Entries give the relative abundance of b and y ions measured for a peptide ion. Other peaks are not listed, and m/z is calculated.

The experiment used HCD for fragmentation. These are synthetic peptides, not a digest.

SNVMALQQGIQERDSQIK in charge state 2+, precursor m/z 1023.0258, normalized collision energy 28
147.1128;192 <y1>
202.0822;472 <b2>
260.1969;324 <y2>
301.1506;999 <b3>
388.2554;58 <y3>
432.1911;309 <b4>
475.2875;814 <y4>
503.2282;765 <b5>
590.3144;57 <y5>
616.3123;409 <b6>
715.3734;173 <y12^2>
744.3709;251 <b7>
746.4155;293 <y6>
771.9153;219 <y13^2>
807.4339;380 <y14^2>
829.4017;62 <b15^2>
872.4294;201 <b8>
872.9542;445 <y15^2>
875.4581;245 <y7>
893.4310;219 <b16^2>
922.4883;180 <y16^2>
929.4509;48 <b9>
949.9731;226 <b17^2>
1003.5167;488 <y8>
1042.5350;160 <b10>
1116.6007;72 <y9>
1173.6222;686 <y10>
1301.6808;491 <y11>
1429.7394;518 <y12>
1542.8235;196 <y13>
1570.7642;180 <b14>
1613.8606;182 <y14>
1657.7963;65 <b15>

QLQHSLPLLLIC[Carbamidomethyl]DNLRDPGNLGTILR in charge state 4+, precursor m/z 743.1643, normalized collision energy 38
175.1190;257 <y1>
242.1499;62 <b2>
288.2030;52 <y2>
354.1954;61 <b6^2>
401.2871;46 <y3>
402.7218;274 <b7^2>
459.2638;180 <b8^2>
502.3347;78 <y4>
515.8058;104 <b9^2>
559.3562;320 <y5>
572.3478;31 <b10^2>
594.2994;98 <b5>
606.3464;94 <y11^2>
662.8884;55 <y12^2>
672.4403;61 <y6>
707.3835;410 <b6>
719.9099;399 <y13^2>
777.4233;282 <y14^2>
786.4832;41 <y7>
804.4337;36 <b21^3>
804.4363;36 <b7>
857.4387;999 <y15^2>
913.9807;721 <y16^2>
917.5203;361 <b8>
940.5574;619 <y9>
970.5228;428 <y17^2>
1027.0648;127 <y18^2>
1030.6044;229 <b9>
1055.5844;83 <y10>
1083.6068;32 <y19^2>
1143.6885;58 <b10>

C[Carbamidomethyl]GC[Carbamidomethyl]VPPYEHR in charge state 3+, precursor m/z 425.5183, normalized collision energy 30
156.5926;21 <y2^2>
175.1190;486 <y1>
218.0594;239 <b2>
312.1779;397 <y2>
351.1719;244 <y5^2>
378.0900;610 <b3>
399.6983;643 <y6^2>
441.2205;322 <y3>
477.1584;361 <b4>
574.2112;158 <b5>
604.2838;492 <y4>
701.3365;999 <y5>
798.3893;274 <y6>

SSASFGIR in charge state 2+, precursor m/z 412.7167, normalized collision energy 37
175.0713;284 <b2>
175.1190;999 <y1>
246.1084;58 <b3>
246.6501;24 <y4^2>
288.2030;188 <y2>
345.2245;459 <y3>
492.2929;458 <y4>
579.3250;801 <y5>
650.3621;586 <y6>
737.3940;79 <y7>

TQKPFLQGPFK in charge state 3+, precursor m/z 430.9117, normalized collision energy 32
147.1128;371 <y1>
196.1206;55 <y3^2>
224.6314;28 <y4^2>
230.1135;306 <b2>
288.6606;6 <y5^2>
294.1812;180 <y2>
301.6685;13 <b5^2>
358.2085;193 <b3>
358.2105;193 <b6^2>
391.2340;347 <y3>
422.2398;9 <b7^2>
448.2554;999 <y4>
450.7505;11 <b8^2>
455.2613;44 <b4>
467.2633;200 <y8^2>
531.3107;180 <y9^2>
572.8111;45 <b10^2>
576.3140;276 <y5>
602.3297;158 <b5>
689.3981;241 <y6>
715.4138;65 <b6>
836.4665;158 <y7>
843.4723;17 <b7>
900.4938;49 <b8>
933.5193;549 <y8>

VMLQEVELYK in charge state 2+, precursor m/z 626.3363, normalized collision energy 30
147.1128;129 <y1>
231.1162;835 <b2>
310.1761;152 <y2>
326.1892;10 <y5^2>
344.2002;88 <b3>
423.2602;140 <y3>
454.7398;52 <y7^2>
472.2588;11 <b4>
511.2819;154 <y8^2>
552.3028;162 <y4>
576.8021;40 <y9^2>
601.3014;29 <b5>
651.3712;209 <y5>
780.4138;559 <y6>
908.4724;752 <y7>
1021.5565;999 <y8>
1152.5969;186 <y9>

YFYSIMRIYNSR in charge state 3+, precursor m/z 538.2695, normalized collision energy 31
175.1190;25 <y1>
262.1510;6 <y2>
311.1390;64 <b2>
376.1939;6 <y3>
404.7249;7 <y6^2>
470.2451;26 <y7^2>
474.2024;3 <b3>
481.2336;5 <b7^2>
526.7871;37 <y8^2>
539.2573;10 <y4>
570.3032;236 <y9^2>
651.8348;999 <y10^2>
652.3413;662 <y5>
725.3690;310 <y11^2>

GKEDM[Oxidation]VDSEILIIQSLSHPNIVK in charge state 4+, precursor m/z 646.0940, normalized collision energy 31
147.1128;506 <y1>
186.1237;146 <b2>
246.1812;169 <y2>
315.1663;49 <b3>
359.2653;51 <y3>
430.1932;47 <b4>
454.2716;54 <y8^2>
473.3082;44 <y4>
497.7876;228 <y9^2>
504.2029;47 <b9^2>
560.7450;67 <b10^2>
561.8170;354 <y10^2>
570.3610;604 <y5>
577.2286;122 <b5>
618.3589;999 <y11^2>
674.9010;741 <y12^2>
676.2971;112 <b6>
707.4199;153 <y6>
731.4431;856 <y13^2>
787.9850;114 <y14^2>
791.3240;196 <b7>
794.4519;450 <y7>
878.3560;67 <b8>
894.4584;57 <b16^2>
907.5359;158 <y8>
994.5680;525 <y9>
1007.3986;584 <b9>
1120.4827;333 <b10>
1233.5668;174 <b11>
1235.7107;104 <y11>

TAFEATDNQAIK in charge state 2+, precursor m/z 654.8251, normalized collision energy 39
147.1128;311 <y1>
173.0921;999 <b2>
260.1969;153 <y2>
320.1605;177 <b3>
331.2340;272 <y3>
449.2031;70 <b4>
459.2926;112 <y4>
573.3355;315 <y5>
688.3624;236 <y6>
789.4101;360 <y7>
860.4472;577 <y8>
989.4898;222 <y9>
1136.5582;59 <y10>

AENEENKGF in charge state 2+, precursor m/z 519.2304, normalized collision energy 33
166.0863;398 <y1>
201.0870;999 <b2>
223.1077;243 <y2>
315.1299;161 <b3>
351.2027;410 <y3>
419.1905;55 <y7^2>
444.1725;76 <b4>
465.2456;460 <y4>
573.2151;33 <b5>
594.2882;424 <y5>
723.3308;295 <y6>
837.3737;759 <y7>
872.3745;101 <b8>
966.4163;68 <y8>

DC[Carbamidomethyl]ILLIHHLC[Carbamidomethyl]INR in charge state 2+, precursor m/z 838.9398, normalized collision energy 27
389.1489;408 <b3>
502.2330;463 <b4>
615.3171;260 <b5>
675.3607;245 <y5>
812.4196;633 <y6>
949.4785;999 <y7>
1062.5625;378 <y8>
1175.6466;216 <y9>
1288.7307;298 <y10>

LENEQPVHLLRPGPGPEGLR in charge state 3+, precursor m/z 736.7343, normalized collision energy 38
175.1190;299 <y1>
243.1339;287 <b2>
288.2030;30 <y2>
345.2245;185 <y3>
357.1768;142 <b3>
486.2195;91 <b4>
518.2883;58 <y10^2>
571.3198;29 <y5>
574.8304;96 <y11^2>
631.3724;146 <y12^2>
699.9019;239 <y13^2>
725.3940;36 <y7>
749.4361;89 <y14^2>
782.4155;30 <y8>
797.9625;999 <y15^2>
819.4415;35 <b15^2>
861.9918;138 <y16^2>
879.4683;330 <y9>
926.5131;120 <y17^2>
1048.0558;118 <y19^2>